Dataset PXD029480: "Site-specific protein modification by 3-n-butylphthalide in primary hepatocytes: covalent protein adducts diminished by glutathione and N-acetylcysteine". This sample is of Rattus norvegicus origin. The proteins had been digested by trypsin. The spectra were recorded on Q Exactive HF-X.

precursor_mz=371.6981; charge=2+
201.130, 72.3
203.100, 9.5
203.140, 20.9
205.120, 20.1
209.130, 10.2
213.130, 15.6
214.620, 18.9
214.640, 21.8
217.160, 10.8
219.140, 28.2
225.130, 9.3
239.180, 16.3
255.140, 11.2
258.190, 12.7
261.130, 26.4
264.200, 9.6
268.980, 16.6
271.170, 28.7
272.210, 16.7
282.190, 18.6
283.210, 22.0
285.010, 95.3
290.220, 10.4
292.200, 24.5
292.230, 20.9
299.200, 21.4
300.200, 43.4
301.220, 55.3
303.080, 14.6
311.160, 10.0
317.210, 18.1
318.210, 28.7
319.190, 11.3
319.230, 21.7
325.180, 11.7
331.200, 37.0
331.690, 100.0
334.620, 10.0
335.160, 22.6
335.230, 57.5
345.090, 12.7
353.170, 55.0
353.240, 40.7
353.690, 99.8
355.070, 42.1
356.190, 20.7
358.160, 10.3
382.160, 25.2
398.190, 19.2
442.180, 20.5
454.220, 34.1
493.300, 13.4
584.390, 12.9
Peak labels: none made
Possible sequences: unidentified